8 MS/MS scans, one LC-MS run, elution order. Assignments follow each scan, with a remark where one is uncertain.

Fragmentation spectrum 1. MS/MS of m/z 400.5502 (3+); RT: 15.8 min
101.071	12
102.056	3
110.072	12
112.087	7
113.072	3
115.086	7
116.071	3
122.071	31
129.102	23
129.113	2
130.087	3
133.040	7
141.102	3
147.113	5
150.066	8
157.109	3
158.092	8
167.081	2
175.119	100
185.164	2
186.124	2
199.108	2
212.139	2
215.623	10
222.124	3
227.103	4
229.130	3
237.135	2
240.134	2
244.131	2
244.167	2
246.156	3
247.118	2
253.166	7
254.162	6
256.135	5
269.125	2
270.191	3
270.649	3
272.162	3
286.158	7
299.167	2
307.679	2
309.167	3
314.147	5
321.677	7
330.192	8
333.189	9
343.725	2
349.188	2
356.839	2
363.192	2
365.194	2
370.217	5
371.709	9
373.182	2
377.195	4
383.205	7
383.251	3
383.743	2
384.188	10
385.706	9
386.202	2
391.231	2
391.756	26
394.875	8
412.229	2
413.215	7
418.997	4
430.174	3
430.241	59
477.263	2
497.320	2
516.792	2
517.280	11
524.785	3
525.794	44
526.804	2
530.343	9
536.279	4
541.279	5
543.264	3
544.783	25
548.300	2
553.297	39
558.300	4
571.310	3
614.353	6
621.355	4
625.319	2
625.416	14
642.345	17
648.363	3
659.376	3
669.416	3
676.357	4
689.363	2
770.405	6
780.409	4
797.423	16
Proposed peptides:
#1 KE[+14.0157]EGALQPASR: 45%
#2 KEE[+14.0157]GALQPASR: 40%
Peak identities under the best match: y1 175.12, y4 430.24, b6 642.35, imm Q 101.07, int QPAS 384.19, y4++ 215.62, b7++ 385.71, y3 333.19, y1-NH3 158.09, precursor-NH3+++ 394.88, imm R-NH3 112.09, b6++ 321.68, y4-NH3 413.22, a6 614.35, b7 770.41, y5-NH3 541.28, y10++ 536.28, b7-NH3++ 377.20, y5 558.30, imm E 102.06, y1-H2O 157.11, b2 272.16, y5-H2O++ 270.65, b6-NH3 625.32, y4-H2O 412.23, imm R 129.11, a2 244.17

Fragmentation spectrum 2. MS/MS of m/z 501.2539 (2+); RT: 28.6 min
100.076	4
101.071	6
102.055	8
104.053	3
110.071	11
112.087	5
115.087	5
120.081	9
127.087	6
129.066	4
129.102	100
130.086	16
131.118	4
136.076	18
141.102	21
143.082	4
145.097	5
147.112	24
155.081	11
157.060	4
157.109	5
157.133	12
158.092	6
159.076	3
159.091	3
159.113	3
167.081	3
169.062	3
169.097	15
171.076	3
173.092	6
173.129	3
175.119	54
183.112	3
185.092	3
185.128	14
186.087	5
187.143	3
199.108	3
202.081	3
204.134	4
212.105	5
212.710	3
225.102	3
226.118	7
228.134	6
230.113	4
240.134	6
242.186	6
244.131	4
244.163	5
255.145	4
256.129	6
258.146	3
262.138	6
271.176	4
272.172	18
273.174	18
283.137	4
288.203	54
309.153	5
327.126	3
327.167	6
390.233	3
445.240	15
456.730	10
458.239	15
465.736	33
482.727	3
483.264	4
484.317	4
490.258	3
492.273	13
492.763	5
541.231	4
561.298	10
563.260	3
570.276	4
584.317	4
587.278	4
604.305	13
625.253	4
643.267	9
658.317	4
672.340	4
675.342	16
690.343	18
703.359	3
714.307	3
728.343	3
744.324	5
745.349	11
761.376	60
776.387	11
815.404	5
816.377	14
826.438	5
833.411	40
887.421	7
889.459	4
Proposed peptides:
#1 APGTANSDLR: 99%
Formula: C40H68N14O16 | Calculated mass: 1000.4938 Da | Error: -0.5 ppm | Backbone bonds with an ion: 8 of 9
Peak identities: y1 175.12, y2 288.20, y8 833.41, y9++ 465.74, a2 141.10, y6 675.34, b2 169.10, y8-NH3 816.38, y5 604.31, y7 776.39, y9-H2O++ 456.73, b3 226.12, b4 327.17, y1-NH3 158.09, int PGT 256.13, b4-H2O 309.15, int GTA-H2O 212.11, imm R-NH3 112.09, y1-H2O 157.11, y8-H2O 815.40, y6-NH3 658.32, y5-NH3 587.28, y2-NH3 271.18, int GTA 230.11, y4 490.26, b8 714.31

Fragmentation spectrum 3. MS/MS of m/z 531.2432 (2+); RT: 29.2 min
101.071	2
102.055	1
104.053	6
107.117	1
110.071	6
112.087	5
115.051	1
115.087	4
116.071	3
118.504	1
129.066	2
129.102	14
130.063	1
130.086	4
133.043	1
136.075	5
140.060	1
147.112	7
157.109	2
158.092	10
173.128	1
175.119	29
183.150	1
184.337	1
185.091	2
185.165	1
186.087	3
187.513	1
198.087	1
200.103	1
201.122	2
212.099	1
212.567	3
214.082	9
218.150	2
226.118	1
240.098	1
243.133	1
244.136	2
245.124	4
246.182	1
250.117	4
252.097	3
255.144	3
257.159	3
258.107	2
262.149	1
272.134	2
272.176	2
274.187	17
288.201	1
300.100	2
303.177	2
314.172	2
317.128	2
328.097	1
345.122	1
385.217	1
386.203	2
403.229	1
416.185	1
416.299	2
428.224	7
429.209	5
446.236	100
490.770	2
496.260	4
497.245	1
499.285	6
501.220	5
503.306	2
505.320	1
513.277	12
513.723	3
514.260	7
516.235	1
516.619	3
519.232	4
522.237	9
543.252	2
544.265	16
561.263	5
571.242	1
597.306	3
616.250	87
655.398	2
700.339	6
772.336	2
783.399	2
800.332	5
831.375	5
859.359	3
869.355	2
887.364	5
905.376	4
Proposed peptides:
#1 [+27.9949]-NAMRDPSSR: 85%
Formula: C40H68N16O16S | Calculated mass: 1060.4720 Da | Error: -0.1 ppm | Backbone bonds with an ion: 6 of 8
Peak identities: y4 446.24, b5 616.25, y1 175.12, y1-NH3 158.09, b2 214.08, precursor-H2O++ 522.24, y4-H2O 428.22, imm M 104.05, y6-NH3 700.34, b4 501.22, b7 800.33, y5 561.26, b8 887.36, imm R-NH3 112.09, y7-NH3 831.38, y4-NH3 429.21, y2-NH3 245.12, a2 186.09, int PS 185.09, y2-H2O 244.14, a7 772.34, y1-H2O 157.11, y5-H2O 543.25, int RD 272.13, a3 317.13, b8-H2O 869.36, y2 262.15, b3-NH3 328.10, y7-NH3++ 416.19, b3 345.12, a1 115.05

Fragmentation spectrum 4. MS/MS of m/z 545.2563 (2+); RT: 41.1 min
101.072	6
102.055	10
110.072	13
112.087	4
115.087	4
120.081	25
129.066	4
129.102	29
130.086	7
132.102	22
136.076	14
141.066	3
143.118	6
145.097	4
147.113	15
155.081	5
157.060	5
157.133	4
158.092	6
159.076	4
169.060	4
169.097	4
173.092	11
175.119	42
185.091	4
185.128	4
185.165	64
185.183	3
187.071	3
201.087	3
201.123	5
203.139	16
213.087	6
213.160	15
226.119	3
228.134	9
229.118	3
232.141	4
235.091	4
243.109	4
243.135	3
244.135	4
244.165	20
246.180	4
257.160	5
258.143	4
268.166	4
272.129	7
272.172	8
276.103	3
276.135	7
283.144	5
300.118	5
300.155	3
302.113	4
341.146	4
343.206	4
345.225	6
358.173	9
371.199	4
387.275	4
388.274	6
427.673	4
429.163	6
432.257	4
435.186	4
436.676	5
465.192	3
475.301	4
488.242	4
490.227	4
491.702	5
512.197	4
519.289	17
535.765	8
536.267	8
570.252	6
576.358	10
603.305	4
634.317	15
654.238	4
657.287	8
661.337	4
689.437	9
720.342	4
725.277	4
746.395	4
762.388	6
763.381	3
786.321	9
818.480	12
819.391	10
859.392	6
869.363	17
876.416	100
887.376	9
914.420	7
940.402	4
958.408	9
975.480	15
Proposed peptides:
#1 KNDPN[+0.9840]SETAL: 85%
Formula: C44H72N12O20 | Calculated mass: 1088.4986 Da | Error: -0.5 ppm | Backbone bonds with an ion: 6 of 9
Peak identities: y1 132.10, b8-H2O 869.36, y2 203.14, imm E 102.06, b8 887.38, b7 786.32, b9 958.41, b3 358.17, b6 657.29, b5 570.25, y2-H2O 185.13, b3-NH3 341.15, b8-H2O++ 435.19, b9-H2O 940.40, b2-NH3 226.12

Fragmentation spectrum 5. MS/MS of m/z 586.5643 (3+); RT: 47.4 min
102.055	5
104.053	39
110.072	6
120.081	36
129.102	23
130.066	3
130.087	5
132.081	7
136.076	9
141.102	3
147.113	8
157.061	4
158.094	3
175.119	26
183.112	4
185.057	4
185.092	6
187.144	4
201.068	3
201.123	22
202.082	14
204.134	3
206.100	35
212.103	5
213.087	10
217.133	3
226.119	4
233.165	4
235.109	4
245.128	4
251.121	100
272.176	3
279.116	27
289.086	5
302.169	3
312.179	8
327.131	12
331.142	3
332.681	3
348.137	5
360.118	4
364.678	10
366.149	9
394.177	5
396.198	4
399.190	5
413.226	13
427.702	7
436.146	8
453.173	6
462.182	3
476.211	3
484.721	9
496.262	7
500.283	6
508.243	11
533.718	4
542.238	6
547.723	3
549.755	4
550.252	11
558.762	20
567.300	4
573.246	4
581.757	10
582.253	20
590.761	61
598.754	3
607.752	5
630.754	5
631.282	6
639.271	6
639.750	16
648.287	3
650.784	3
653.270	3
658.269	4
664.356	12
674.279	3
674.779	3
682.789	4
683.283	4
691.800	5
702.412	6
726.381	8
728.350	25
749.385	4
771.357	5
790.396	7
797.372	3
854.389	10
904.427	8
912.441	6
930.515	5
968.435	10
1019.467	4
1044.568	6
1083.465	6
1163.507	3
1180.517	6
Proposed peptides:
#1 MFSNPDNGS[+79.9663]PAM[+15.9949]THR: 90%
#2 MFSNPDNGS[+79.9663]P[+15.9949]AMTHR: 10%
Formula: C68H105N22O27PS2 | Calculated mass: 1756.6699 Da | Error: +0.7 ppm | Backbone bonds with an ion: 7 of 14
Peak identities under the best match: a2 251.12, y11-H3PO4++ 590.76, imm M 104.05, imm F 120.08, b2 279.12, y1 175.12, y6 728.35, y11++ 639.75, int SN 202.08, y3 413.23, y6-CH4SO 664.36, int NPD 327.13, y6++ 364.68, int PD 213.09, y9-H3PO4 968.44, y8-H3PO4 854.39, y9-H3PO4++ 484.72, b3 366.15, y2 312.18, y4-CH4SO 496.26, y8-H3PO4++ 427.70, y11-H3PO4 1180.52, imm H 110.07, y10-H3PO4 1083.47, int PD-CO 185.09, y10-H3PO4++ 542.24, y7-H3PO4++ 399.19, b3-H2O 348.14, int NP 212.10, y11-CH4SO++ 607.75, int FS 235.11, y5-CH4SO 567.30, y3-NH3 396.20, b4-H2O 462.18, y7-H3PO4 797.37, y6-CH4SO++ 332.68, y1-NH3 158.09

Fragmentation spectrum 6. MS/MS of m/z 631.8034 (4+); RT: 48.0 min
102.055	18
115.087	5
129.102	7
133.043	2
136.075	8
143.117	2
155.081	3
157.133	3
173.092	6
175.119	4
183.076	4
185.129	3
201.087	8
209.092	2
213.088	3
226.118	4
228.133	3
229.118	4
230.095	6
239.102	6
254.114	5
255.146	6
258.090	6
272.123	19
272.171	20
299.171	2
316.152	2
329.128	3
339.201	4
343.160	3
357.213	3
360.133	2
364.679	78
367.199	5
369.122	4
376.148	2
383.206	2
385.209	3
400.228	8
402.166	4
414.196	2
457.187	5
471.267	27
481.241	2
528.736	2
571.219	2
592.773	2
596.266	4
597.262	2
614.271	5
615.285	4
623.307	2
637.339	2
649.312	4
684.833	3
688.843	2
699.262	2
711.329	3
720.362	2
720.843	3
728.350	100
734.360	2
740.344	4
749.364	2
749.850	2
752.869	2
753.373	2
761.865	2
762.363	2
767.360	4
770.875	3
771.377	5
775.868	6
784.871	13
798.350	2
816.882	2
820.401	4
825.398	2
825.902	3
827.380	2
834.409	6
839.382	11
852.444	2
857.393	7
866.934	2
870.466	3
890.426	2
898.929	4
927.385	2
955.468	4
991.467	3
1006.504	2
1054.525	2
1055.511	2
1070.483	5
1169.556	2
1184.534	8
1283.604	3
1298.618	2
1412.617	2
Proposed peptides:
#1 EAALNDKKP[+15.9949]GPGMN[+0.9840]GAVEPC[+57.0215]AQPR: 40%
#2 EAALNDKKPGP[+15.9949]GMN[+0.9840]GAVEPC[+57.0215]AQPR: 40%
#3 EAALNDKKPGPGM[+15.9949]N[+0.9840]GAVEPC[+57.0215]AQPR: 15%
Peak identities under the best match: y6 728.35, y6++ 364.68, y4 471.27, y2 272.17, b3 272.12, a1 102.06, b16++ 784.87, y7-H2O 839.38, b2 201.09, y3 400.23, y7 857.39, int PC[+57.0215] 258.09, y2-NH3 255.15, b16-H2O++ 775.87, a2 173.09, b17++ 834.41, int PC[+57.0215]-CO 230.10, b4-H2O 367.20, b3-H2O 254.11, int PC[+57.0215]AQ 457.19, b6 614.27, y1 175.12, b2-H2O 183.08, b18++ 898.93, int QP 226.12, int VE 229.12, b15-H2O++ 740.34, b6-H2O 596.27, b17-H2O++ isotope 825.90, y6-NH3 711.33, b4 385.21, a4 357.21, b14++ 720.84, b8 870.47, int LND 343.16, int AL-CO 157.13, int LN 228.13, int PC[+57.0215]A 329.13, int GP 155.08, int AL 185.13, imm C(cam) 133.04, y5++ 316.15, int ALND 414.20, b17-H2O++ 825.40, int C[+57.0215]AQ 360.13, int P[+15.9949]GPGMN[+0.9840] 571.22, y3-NH3 383.21, int ALN 299.17, b5-H2O 481.24

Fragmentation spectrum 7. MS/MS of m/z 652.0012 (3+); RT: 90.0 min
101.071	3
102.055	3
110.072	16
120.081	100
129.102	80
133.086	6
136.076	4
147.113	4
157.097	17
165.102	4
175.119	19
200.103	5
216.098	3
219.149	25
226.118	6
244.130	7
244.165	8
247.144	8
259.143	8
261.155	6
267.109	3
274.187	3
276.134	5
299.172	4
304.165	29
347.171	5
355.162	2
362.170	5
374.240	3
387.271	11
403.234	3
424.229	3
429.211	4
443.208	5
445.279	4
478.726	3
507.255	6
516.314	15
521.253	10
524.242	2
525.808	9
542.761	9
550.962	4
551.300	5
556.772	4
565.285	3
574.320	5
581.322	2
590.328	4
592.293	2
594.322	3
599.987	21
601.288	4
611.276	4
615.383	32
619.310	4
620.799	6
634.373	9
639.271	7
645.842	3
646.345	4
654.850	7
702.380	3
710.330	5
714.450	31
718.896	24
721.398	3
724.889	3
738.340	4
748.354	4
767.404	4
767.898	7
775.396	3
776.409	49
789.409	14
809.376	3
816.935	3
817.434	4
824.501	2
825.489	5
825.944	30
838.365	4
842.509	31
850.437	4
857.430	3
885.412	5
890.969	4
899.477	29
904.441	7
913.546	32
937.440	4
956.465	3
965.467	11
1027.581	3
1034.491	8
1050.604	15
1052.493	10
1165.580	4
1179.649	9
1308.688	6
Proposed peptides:
#1 LN[-17.0265]GRPISEDSLSQEALNK: 35%
Peak identities: y1-H2O 129.10, y7 789.41, b9 965.47, b10 1052.49, b6 634.37, b10-H2O 1034.49, b17++ 904.44, y2-NH3 244.13, y2 261.16, y5 574.32, b8 850.44, b11 1165.58, y1 147.11, y4 445.28, y3 374.24, y6 702.38, b7 721.40, imm Q 101.07, b4 424.23, imm E 102.06

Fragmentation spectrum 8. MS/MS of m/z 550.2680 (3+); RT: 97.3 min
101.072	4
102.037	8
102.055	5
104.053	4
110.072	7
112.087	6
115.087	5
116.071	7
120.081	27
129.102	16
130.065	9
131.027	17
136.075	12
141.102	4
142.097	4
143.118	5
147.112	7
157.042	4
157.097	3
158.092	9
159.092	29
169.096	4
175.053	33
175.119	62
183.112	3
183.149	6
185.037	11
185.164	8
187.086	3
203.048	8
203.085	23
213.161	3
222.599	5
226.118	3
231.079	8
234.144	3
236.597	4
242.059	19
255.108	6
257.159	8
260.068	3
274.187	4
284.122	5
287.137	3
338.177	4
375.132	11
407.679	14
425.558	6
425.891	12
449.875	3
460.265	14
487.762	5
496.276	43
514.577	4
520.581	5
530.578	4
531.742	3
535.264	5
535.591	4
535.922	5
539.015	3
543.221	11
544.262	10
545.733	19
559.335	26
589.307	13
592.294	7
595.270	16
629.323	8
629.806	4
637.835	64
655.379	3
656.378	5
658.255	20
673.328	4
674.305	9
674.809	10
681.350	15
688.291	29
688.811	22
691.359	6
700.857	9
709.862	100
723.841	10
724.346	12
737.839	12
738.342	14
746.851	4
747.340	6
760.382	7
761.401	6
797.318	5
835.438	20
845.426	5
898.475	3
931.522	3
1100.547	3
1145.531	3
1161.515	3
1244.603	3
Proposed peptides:
#1 M[+15.9949]T[-18.0106]GSPADRFEVWVR: 90%
Formula: C73H109N21O21S | Calculated mass: 1647.7828 Da | Error: -0.4 ppm | Backbone bonds with an ion: 11 of 13
Peak identities: y12++ 709.86, y10++ 637.84, y1 175.12, y7++ 496.28, imm W 159.09, imm F 120.08, y4 559.34, a2 203.09, y6 835.44, b7 658.26, b10++ 545.73, b11++ 595.27, y11++ 681.35, y3 460.27, b8++ 407.68, b13++ isotope 738.34, y9++ 589.31, b13++ 737.84, b6 543.22, b4 375.13, precursor-H2O+++ 544.26, y1-NH3 158.09, y12-H2O++ 700.86, b2 231.08, y2-NH3 257.16, y10-NH3++ 629.32, imm R-NH3 112.09, int PAD 284.12, b8-NH3 797.32, imm E 102.06, y7-NH3++ 487.76, int PA-CO 141.10, imm M 104.05, int PA 169.10, y2 274.19

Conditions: The sample comes from Mus musculus. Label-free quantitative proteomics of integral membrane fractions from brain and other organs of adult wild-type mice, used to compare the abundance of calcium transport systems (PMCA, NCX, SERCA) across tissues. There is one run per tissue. Sample details: genotype: wild type; material: kidney; extract: integral membrane fraction (carbonate-extracted); time: adult. Proteolysis was carried out with trypsin.